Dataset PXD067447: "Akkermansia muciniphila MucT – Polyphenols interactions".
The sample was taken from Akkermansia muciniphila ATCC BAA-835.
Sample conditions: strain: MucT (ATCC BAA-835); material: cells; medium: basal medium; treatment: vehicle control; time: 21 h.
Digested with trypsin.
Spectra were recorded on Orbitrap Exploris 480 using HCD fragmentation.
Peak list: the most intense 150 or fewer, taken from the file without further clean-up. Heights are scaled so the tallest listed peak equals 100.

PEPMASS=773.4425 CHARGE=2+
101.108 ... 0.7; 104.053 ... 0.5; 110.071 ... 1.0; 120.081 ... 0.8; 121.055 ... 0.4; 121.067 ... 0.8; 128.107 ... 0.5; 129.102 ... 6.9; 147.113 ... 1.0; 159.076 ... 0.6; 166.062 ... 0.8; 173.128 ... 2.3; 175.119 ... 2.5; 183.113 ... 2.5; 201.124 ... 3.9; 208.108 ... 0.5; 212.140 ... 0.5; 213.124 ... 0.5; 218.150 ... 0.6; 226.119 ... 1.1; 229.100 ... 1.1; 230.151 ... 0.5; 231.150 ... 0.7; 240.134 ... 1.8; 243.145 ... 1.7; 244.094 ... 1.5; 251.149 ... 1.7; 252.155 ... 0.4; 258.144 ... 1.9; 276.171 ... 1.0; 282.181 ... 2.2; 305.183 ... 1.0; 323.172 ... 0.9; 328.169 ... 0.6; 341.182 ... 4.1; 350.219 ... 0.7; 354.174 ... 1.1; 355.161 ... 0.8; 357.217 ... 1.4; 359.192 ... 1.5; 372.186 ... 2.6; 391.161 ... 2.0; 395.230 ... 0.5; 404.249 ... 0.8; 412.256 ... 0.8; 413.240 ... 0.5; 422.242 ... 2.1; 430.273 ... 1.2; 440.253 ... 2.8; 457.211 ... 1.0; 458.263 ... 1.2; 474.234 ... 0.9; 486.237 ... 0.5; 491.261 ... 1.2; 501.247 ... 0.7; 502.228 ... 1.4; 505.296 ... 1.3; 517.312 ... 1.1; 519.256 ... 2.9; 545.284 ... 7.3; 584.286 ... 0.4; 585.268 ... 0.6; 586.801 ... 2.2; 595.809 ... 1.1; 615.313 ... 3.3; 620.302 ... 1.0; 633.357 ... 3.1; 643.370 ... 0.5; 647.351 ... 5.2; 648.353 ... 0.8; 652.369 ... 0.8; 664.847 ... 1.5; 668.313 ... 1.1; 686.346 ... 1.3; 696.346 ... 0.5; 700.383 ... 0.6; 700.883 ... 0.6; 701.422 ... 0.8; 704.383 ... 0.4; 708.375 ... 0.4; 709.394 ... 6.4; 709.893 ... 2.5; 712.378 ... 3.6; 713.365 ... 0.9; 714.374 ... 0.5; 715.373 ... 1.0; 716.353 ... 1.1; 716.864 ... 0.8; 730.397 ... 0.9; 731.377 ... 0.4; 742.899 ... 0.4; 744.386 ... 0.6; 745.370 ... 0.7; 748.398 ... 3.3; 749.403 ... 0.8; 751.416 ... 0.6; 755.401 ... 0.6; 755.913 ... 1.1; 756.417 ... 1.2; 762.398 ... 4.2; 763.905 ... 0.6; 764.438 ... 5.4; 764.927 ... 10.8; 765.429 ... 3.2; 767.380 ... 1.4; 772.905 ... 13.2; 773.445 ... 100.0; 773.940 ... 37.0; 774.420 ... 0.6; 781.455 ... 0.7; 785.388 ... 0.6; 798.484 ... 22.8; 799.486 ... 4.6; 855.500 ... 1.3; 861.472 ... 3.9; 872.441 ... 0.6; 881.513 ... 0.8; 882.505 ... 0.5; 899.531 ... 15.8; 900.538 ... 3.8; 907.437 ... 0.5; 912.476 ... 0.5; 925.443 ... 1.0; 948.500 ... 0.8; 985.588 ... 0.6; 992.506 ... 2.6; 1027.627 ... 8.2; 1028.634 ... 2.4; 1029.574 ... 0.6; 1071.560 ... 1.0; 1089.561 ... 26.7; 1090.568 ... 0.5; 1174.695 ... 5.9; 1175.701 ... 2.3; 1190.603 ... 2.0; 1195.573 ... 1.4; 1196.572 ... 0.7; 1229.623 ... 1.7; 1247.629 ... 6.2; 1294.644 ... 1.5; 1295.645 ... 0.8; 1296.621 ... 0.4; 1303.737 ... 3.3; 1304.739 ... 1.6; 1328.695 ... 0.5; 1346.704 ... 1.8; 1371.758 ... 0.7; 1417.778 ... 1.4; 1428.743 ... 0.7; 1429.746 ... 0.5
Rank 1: KNEFKTPALSALAR (firm, 99%)
Mods: none
Molecular formula: C69H116N20O20
Monoisotopic mass: 1544.8675 Da
Explained intensity: 63%
Bonds covered: 9 of 13
Protein match: Sulfatase (Amuc_0451, B2UNH7)
Location: 69-82
Organism: Akkermansia muciniphila
Neutral mass: 1544.870 Da
Peak labels:
773.445 → precursor++
773.940 → precursor++ 13C
798.484 → y8
899.531 → y9
764.927 → precursor-NH3++
1027.627 → y10
709.394 → y13++
1174.695 → y11
764.438 → precursor-H2O++
647.351 → b5
799.486 → y8 13C
900.538 → y9 13C
1303.737 → y12
748.398 → b6
765.429 → precursor-NH3++ 13C
519.256 → b4
440.253 → internal PALSA
372.186 → b3
709.893 → y13++ 13C
175.119 → y1
1028.634 → y10 13C
1175.701 → y11 13C
282.181 → internal PAL
391.161 → internal NEF
243.145 → b2
1304.739 → y12 13C
244.094 → internal NE
502.228 → b4-NH3
1417.778 → y13
491.261 → a4
430.273 → y4
517.312 → y5
226.119 → b2-NH3
354.174 → b3-H2O
276.171 → internal FK
648.353 → b5 13C
749.403 → b6 13C
881.513 → y9-H2O
652.369 → y12++
355.161 → b3-NH3
120.081 → imm(F)
1371.758 → b13
781.455 → y8-NH3
501.247 → b4-H2O
101.108 → a1
700.883 → y13-NH3++
700.383 → y13-H2O++
1029.574 → b9
159.076 → internal SA
882.505 → y9-NH3
230.151 → internal KT
643.370 → y12-H2O++
212.140 → internal KT-H2O
731.377 → b6-NH3
Likely also present: VTVGTPMVEGATVSAK/2 at m/z 773.91, with y1 147.113, b2 201.124, y2 218.150, y3 305.183, y4 404.249, b5 458.263, y5 505.296, y7 633.357, y8 762.398, y9 861.472, y10 992.506, y11 1089.561, y12 1190.603, y13 1247.629, y14 1346.704